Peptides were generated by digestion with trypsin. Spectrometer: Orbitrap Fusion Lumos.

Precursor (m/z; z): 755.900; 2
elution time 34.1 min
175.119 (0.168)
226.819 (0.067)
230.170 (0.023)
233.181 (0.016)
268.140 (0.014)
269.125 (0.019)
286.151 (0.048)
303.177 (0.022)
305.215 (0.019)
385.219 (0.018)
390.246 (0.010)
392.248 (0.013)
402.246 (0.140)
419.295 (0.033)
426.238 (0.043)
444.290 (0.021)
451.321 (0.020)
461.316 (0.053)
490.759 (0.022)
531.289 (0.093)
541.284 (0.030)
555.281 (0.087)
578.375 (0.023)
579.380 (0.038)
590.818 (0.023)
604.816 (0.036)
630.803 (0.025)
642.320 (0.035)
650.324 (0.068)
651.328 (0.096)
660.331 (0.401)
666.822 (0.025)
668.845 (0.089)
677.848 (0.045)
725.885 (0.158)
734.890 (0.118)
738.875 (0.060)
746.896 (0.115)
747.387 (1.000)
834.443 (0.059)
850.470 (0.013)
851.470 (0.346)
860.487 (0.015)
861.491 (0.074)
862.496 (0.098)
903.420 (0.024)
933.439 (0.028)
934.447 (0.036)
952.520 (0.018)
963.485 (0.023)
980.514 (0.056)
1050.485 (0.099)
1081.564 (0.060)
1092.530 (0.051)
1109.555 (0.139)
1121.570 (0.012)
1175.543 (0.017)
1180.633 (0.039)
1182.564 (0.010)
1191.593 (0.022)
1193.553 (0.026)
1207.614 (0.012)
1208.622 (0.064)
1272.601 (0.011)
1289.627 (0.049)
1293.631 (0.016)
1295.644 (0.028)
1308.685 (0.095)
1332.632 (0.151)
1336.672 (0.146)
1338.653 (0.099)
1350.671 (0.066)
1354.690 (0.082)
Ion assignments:
175.119  y1
286.151  y2-NH3
303.177  y2
305.215  intact tag
385.219  y3-NH3
402.246  y3
426.238  b4^2+
461.316  b1
490.759  b5^2+
531.289  y4
555.281  b6^2+
604.816  b7^2+
642.320  y5-H2O
660.331  y5
668.845  b8^2+
746.896  prec-H2O^2+
747.387  prec-NH3^2+
834.443  b4-NH3
851.470  b4
903.420  y7
952.520  a5
963.485  b5-NH3
980.514  b5
1050.485  y8
1081.564  a6
1092.530  b6-NH3
1109.555  b6
1180.633  a7
1191.593  b7-NH3
1208.622  b7
1308.685  a8
1336.672  b8
Peptide call: [+304.2071]-RFQDEEVQR
How sure: almost certain, 99%
Alternative assignments: none
PTMs: a TMTpro tag on the N-terminus
Elemental formula: C58[13C]7H104N18[15N]2O21
Bond coverage: 7 of 8
Neutral mass: 1509.785 Da